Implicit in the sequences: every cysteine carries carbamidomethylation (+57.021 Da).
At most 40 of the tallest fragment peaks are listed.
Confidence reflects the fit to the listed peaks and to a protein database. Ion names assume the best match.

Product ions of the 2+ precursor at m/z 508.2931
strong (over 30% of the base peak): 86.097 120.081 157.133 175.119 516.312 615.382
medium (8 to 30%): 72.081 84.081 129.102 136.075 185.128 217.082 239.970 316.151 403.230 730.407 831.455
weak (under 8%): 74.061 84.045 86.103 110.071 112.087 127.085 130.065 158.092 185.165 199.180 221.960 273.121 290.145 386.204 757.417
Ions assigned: imm. L/I (86.10), a2+ (157.13), y1+ (175.12), y5+ (615.38), y4+ (516.31), y7+ (831.46), b2+ (185.13), imm. V (72.08), y3+ (403.23), y6+ (730.41), TD internal (217.08), TDV internal (316.15), imm. R-NH3 (112.09), y1-NH3+ (158.09), y2+ (290.15), imm. T (74.06), y3-NH3+ (386.20), y2-NH3+ (273.12)
Matches:
- ALTDVLLDR (firm, 99%)
Mods: none; Elemental formula: C44H78N12O15; Calculated monoisotopic mass: 1014.5710 Da; Error: +0.7 ppm; Intensity explained: 80%; Cleavages seen: 7 of 8

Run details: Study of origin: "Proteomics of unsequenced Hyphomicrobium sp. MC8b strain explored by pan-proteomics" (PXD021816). The sample derives from Hyphomicrobium sp. MC8b. Protein cleavage by trypsin. Run on Q Exactive HF.